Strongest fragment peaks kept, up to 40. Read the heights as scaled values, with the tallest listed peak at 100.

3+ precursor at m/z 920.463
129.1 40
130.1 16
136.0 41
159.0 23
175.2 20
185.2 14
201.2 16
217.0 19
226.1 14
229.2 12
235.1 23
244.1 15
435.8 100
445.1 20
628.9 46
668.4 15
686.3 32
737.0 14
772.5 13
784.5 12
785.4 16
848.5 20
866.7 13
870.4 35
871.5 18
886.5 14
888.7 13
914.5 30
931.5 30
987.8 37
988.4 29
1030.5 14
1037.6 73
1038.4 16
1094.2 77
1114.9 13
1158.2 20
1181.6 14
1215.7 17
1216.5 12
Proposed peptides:
#1 TDLDKLVIEMETN[+0.9840]GTIDPEEAIRR - 0.90
PTMs: deamidation on N13 | Elemental formula: C116H195N31O44S | Theoretical neutral mass: 2758.3695 Da | Precursor neutral mass: 2758.367 Da
Labelled peaks: y7++ 435.8; y19++ 1094.2; y18++ 1037.6; y11++ 628.9; y17++ 987.8; y7 870.4; b6 or y12++ 686.3; prec-H2O+++ 914.5; y16++ 931.5; y22+++ 848.5; y20++ 1158.2; b4 445.1; y1 175.2; b2 217.0; y7 M+1 871.5; y21++ 1215.7; b7 785.4; y13++ 737.0; y10-H2O 1181.6; y15++ 866.7

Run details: Protein cleavage by trypsin. MS2 spectra: HCD, acquired on Orbitrap Fusion. The fragment scans are low resolution (about ±0.5 m/z).